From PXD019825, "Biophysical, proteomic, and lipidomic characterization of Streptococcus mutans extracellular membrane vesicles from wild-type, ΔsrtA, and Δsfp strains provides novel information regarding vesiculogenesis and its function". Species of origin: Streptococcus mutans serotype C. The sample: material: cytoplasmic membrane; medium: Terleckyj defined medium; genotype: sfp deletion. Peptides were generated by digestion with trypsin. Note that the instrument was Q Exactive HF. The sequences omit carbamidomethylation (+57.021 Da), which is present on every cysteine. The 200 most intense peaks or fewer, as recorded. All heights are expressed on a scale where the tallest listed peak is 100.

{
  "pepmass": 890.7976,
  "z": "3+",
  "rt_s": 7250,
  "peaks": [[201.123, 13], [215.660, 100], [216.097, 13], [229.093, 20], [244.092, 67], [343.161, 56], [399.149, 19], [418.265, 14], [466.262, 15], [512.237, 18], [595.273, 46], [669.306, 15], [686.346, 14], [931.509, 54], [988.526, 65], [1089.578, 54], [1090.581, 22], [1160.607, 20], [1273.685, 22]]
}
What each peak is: 418.265 (y(4)); 931.509 (y(9)); 466.262 (y(9)^2); 988.526 (y(10)); 1089.578 (y(11)); 1160.607 (y(12)); 1273.685 (y(13)); 244.092 (b(2)); 343.161 (b(3)); 686.346 (b(6)); 201.123 (y(2)-17); 669.306 (b(6)-17); 216.097 (a(2)); 399.149 (internal-PDDA); 512.237 (internal-PDDAI); 1090.581 (y(11)+i)
First choice: NEVTEIPDDAITVIATGPLTSDSLAK
ID confidence: probable, 90%
Could also be: none in contention
Precursor error: +2.3 ppm; Explained intensity: 74%; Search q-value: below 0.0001; Protein: Methylenetetrahydrofolate--tRNA-(uracil-5-)-methyltransferase TrmFO (trmFO, P05428); Protein positions: 121-146